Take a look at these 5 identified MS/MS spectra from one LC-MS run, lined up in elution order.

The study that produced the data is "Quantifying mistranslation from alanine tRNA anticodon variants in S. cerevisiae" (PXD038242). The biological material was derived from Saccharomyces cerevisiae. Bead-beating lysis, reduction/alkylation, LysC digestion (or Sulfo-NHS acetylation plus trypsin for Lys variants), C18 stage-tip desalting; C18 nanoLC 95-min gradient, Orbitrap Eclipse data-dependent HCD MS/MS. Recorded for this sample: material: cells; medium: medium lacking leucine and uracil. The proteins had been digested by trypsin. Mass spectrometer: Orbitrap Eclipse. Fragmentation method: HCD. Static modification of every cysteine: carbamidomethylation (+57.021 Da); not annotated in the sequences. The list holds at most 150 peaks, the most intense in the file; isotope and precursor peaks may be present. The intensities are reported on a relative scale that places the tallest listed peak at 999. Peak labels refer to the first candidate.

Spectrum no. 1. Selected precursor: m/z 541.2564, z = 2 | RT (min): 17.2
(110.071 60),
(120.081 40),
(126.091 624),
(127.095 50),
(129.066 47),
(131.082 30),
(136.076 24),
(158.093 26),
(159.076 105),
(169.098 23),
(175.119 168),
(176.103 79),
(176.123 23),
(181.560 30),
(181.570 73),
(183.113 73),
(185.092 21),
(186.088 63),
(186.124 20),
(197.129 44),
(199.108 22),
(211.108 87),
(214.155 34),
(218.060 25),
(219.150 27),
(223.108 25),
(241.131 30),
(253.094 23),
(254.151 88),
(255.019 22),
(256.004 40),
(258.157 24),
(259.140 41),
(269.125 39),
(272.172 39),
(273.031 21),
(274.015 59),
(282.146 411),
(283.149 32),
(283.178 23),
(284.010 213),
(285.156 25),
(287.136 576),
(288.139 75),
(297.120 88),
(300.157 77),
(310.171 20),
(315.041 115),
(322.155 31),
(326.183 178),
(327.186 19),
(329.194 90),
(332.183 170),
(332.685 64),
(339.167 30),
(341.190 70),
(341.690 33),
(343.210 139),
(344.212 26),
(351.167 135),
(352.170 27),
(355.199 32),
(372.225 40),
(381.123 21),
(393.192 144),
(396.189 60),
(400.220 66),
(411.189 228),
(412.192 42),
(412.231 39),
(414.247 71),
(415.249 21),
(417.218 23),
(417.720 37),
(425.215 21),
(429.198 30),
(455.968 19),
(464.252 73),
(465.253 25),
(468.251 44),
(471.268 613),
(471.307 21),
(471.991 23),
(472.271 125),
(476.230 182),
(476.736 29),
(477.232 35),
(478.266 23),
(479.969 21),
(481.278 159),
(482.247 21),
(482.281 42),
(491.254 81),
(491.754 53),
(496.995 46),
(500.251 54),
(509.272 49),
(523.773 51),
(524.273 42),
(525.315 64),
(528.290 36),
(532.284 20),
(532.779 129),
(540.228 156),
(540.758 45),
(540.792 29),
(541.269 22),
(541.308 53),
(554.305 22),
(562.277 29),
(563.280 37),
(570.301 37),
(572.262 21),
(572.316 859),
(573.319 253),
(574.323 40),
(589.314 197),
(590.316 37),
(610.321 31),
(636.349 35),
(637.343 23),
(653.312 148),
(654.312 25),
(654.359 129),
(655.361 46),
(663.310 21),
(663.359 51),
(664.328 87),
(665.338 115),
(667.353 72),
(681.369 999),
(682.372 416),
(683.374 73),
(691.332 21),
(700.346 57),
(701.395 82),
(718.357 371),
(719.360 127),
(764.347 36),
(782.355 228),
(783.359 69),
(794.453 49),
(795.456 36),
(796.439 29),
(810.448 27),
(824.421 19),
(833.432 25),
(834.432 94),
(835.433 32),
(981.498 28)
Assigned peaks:
Imm-K(ac)-NH3	126.09
b2-H2O	282.15
y6-CH4SO	718.36
b3-H2O	411.19
y6	782.36
y5-CH4SO	589.31
y4-CH4SO	476.23
y1	175.12
y5	653.31
y3	393.19
y6-CH4SO 13C	719.36
y3-CH4SO	329.19
b2	300.16
y6 13C	783.36
Imm-K(ac)-NH3 13C	127.10
b3-H2O 13C	412.19
y5-CH4SO 13C	590.32
y6-H2O	764.35
y4-CH4SO 13C	477.23
b2-H2O 13C	283.15
y2	322.16
b3	429.20
y1-NH3	158.09
y5 13C	654.31
y2-CH4SO	258.16
y1 13C	176.12
Putative IDs:
1) EK[Acetyl]ELM[Oxidation]AM[Oxidation]R	0.90
PTMs: acetylation on K2, oxidation on M5 and oxidation on M7
Calculated monoisotopic mass: 1080.4944 Da
Error: +3.6 ppm

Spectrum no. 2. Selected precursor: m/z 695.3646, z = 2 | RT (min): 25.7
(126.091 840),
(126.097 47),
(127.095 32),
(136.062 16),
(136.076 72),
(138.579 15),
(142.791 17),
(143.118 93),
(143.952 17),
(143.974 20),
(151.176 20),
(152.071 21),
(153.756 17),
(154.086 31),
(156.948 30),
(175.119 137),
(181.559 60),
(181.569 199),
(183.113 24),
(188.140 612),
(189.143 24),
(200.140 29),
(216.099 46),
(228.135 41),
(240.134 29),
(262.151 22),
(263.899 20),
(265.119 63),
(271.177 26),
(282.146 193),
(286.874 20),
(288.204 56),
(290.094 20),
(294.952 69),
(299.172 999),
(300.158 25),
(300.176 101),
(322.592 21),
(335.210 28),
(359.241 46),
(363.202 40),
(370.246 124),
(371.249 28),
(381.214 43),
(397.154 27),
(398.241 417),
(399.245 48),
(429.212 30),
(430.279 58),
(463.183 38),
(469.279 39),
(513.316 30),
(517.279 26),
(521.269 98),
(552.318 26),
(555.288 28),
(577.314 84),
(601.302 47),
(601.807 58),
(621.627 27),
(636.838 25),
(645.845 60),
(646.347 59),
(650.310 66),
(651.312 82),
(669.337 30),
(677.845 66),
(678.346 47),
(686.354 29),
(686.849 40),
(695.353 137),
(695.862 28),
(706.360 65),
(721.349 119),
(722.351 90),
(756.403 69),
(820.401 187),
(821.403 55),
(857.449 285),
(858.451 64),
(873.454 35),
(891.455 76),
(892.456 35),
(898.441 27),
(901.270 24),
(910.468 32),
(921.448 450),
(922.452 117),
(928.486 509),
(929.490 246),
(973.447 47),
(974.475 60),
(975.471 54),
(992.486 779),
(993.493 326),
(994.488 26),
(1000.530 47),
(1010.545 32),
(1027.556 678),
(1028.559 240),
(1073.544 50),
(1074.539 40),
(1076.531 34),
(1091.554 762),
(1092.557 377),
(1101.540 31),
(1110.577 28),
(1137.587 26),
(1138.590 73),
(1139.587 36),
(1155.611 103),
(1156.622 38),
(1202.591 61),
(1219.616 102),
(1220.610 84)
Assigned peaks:
b2	299.17
Imm-K(ac)-NH3	126.09
y9	992.49
y10	1091.55
y10-CH4SO	1027.56
y9-CH4SO	928.49
y8	921.45
b3	398.24
y10 13C	1092.56
y9 13C	993.49
y8-CH4SO	857.45
y9-CH4SO 13C	929.49
y10-CH4SO 13C	1028.56
b2-NH3	282.15
y7	820.40
y1	175.12
a3	370.25
y8 13C	922.45
y11-CH4SO	1155.61
y11	1219.62
b2 13C	300.18
a1	143.12
y5	577.31
y11 13C	1220.61
y7-CH4SO	756.40
y6	706.36
y8-CH4SO 13C	858.45
y11-NH3	1202.59
y9-H2O	974.48
y4	430.28
y11-H2O^2 13C	601.81
y2	288.20
y7 13C	821.40
y9-H2O 13C	975.47
y10-H2O	1073.54
b3 13C	399.25
y11-H2O^2	601.30
y3	359.24
int TN	216.10
b3-NH3	381.21
int QV	228.14
y10-H2O 13C	1074.54
parent-NH3^2	686.85
b4	469.28
y11-CH4SO 13C	1156.62
Imm-K(ac)-NH3 13C	127.10
y5-CH4SO	513.32
parent-H2O^2	686.35
int QV-CO	200.14
a3 13C	371.25
a2	271.18
b5-H2O	552.32
y9 13C2	994.49
Putative IDs:
1) K[Acetyl]QVATNEM[Oxidation]AALR	0.99
PTMs: acetylation on K1 and oxidation on M8
Calculated monoisotopic mass: 1388.7082 Da
Error: +4.6 ppm

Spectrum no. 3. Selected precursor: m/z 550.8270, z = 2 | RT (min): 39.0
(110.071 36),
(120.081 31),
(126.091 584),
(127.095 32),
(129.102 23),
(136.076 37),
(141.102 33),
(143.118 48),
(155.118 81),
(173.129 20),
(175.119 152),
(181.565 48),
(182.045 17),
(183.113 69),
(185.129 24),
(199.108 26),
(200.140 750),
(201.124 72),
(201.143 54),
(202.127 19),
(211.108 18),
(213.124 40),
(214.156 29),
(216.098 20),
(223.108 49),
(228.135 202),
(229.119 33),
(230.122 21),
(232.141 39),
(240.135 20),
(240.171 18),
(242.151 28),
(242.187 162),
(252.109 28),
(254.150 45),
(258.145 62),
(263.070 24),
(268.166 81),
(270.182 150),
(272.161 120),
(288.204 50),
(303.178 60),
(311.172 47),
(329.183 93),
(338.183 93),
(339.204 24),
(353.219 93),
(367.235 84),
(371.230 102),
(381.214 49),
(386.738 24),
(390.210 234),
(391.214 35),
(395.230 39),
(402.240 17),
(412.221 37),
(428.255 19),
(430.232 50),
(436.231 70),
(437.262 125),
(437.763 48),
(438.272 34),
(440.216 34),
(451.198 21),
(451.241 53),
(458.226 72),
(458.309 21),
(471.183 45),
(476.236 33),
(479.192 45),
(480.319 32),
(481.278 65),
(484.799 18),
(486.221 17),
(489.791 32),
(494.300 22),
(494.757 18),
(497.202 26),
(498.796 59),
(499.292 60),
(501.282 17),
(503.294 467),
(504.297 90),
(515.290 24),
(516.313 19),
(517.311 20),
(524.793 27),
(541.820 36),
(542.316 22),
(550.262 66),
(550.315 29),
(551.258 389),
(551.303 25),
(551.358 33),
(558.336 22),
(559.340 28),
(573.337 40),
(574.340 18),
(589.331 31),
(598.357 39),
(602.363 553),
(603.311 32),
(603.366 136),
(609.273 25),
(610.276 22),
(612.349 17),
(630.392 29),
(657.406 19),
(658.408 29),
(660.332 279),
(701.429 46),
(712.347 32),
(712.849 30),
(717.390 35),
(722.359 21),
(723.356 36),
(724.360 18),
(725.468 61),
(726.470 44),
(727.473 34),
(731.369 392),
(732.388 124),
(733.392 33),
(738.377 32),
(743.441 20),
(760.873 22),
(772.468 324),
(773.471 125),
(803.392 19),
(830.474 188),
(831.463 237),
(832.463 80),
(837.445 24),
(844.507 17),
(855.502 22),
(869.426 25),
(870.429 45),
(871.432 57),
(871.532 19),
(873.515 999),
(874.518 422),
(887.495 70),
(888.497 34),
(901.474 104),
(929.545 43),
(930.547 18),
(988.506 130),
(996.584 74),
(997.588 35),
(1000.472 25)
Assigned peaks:
y8	873.52
a2	200.14
Imm-K(ac)-NH3	126.09
y6	602.36
y5	503.29
y8 13C	874.52
y7	772.47
y4	390.21
b2	228.14
int K[Acetyl]V-CO	242.19
y1	175.12
int K[Acetyl]V	270.18
y6 13C	603.37
y8^2	437.26
y7 13C	773.47
int TK[Acetyl]	272.16
int TK[Acetyl]V	371.23
int TK[Acetyl]V-H2O	353.22
b3	329.18
y5 13C	504.30
int IS	201.12
int IS-H2O	183.11
b4-H2O	481.28
b4	499.29
y3	303.18
a2 13C	201.14
Imm-K(ac)	143.12
y8^2 13C	437.76
b3-H2O	311.17
int TK[Acetyl]-H2O	254.15
b5	598.36
y2	232.14
parent-H2O^2	541.82
y4 13C	391.21
Imm-K(ac)-NH3 13C	127.10
y7^2	386.74
y8-H2O	855.50
int SAG	216.10
int IS-CO	173.13
int IS 13C	202.13
y8-H2O^2	428.26
y9-H2O^2	484.80
b2-NH3	211.11
Putative IDs:
1) NITK[Acetyl]VISAGR	0.99
PTMs: acetylation on K4
Calculated monoisotopic mass: 1099.6350 Da
Error: +4.1 ppm

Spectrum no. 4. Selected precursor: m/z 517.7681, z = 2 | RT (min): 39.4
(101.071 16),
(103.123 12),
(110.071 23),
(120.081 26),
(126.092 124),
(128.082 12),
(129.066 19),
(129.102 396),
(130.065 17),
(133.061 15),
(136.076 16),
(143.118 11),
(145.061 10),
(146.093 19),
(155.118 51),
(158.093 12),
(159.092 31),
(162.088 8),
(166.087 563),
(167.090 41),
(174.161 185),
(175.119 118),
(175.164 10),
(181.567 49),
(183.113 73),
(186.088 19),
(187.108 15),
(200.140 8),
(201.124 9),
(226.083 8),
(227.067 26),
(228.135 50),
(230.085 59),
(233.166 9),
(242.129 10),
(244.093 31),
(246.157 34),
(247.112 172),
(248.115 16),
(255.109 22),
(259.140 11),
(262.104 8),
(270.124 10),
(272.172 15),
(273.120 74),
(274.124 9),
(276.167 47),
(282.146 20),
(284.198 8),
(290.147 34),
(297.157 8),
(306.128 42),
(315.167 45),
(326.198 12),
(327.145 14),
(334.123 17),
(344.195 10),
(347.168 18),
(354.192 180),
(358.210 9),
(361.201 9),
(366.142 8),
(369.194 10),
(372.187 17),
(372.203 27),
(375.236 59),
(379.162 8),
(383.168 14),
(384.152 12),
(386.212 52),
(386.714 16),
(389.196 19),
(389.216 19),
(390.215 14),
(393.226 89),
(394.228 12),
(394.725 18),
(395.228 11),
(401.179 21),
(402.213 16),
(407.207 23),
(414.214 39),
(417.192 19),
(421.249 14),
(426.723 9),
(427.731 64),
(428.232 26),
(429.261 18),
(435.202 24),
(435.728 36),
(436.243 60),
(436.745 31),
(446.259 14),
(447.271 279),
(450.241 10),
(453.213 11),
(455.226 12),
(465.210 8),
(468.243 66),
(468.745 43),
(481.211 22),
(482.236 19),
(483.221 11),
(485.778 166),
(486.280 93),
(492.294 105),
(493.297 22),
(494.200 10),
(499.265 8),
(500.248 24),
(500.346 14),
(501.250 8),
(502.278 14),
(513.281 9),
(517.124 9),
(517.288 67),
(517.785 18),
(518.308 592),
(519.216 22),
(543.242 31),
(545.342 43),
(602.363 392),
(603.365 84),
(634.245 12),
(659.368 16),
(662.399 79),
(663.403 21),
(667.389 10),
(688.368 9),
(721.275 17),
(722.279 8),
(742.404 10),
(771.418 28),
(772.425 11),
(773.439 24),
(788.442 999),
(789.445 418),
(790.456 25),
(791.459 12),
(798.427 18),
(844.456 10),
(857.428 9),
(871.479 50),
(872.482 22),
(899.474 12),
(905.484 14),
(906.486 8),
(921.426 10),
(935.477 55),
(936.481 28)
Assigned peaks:
Imm-K(ac)-NH3	126.09
y1	175.12
y4	492.29
y3	393.23
y5	662.40
y2	246.16
b4	543.24
b2-H2O	227.07
Imm-F	120.08
y6-NH3	773.44
y4 13C	493.30
y5 13C	663.40
Imm-Q	101.07
y7	905.48
y1-NH3	158.09
y3 13C	394.23
Imm-K(ac)	143.12
y7 13C	906.49
Putative IDs:
1) [Acetyl]-SDQK[Acetyl]VFAR	0.90
PTMs: acetylation on the N-terminus and acetylation on K4
Calculated monoisotopic mass: 1033.5193 Da
Error: +2.3 ppm

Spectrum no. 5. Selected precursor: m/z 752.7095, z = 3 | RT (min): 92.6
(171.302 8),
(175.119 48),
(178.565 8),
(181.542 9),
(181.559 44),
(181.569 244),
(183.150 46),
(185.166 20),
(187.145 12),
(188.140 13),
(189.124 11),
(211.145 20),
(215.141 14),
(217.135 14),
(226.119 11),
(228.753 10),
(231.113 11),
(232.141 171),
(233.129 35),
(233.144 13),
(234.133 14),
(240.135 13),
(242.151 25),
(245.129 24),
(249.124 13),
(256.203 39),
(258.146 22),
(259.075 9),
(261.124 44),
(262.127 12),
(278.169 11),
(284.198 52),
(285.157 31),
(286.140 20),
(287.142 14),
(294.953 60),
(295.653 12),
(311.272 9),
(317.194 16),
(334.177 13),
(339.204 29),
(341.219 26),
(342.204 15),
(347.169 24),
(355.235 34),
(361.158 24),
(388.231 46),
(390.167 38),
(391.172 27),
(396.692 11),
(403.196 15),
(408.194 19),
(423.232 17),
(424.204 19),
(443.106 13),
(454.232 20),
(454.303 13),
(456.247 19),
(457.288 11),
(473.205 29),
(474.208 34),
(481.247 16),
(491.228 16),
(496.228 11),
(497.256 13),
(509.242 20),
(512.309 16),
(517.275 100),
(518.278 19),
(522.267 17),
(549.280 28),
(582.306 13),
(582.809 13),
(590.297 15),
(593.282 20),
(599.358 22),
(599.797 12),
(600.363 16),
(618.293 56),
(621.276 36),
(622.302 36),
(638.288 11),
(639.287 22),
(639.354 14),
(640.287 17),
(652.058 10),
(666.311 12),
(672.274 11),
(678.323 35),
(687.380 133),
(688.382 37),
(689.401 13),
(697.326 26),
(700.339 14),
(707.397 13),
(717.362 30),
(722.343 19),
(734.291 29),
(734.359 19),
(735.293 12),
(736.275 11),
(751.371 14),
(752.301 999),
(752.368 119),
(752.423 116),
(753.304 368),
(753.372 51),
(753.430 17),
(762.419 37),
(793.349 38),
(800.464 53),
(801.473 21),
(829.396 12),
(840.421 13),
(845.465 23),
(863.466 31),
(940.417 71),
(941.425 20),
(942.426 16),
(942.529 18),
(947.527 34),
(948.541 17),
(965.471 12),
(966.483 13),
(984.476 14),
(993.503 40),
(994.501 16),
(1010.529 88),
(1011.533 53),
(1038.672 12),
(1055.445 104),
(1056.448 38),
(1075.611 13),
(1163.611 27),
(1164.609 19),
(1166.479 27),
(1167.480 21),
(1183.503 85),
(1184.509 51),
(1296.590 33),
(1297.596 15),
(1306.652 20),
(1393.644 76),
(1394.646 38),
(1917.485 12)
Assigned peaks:
y8	1055.45
y9	1183.50
y11	1393.64
y7	940.42
b2	284.20
y9 13C	1184.51
y1	175.12
a2	256.20
y6	793.35
y8 13C	1056.45
y11 13C	1394.65
b6	762.42
y5	678.32
b3	355.24
y10	1296.59
b7	863.47
int PLQ	339.20
y4	549.28
y9-NH3	1166.48
y11^2	697.33
b7-H2O	845.47
b5	599.36
y9-NH3 13C	1167.48
int PLQD	454.23
y7 13C	941.43
int PFYT	509.24
int PFY	408.19
b7-H2O^2	423.23
y7 13C2	942.43
b5 13C	600.36
y10 13C	1297.60
Putative IDs:
1) K[Acetyl]LAPFYTPLQDFDESWTR	0.99
PTMs: acetylation on K1
Calculated monoisotopic mass: 2255.0899 Da
Error: +7.4 ppm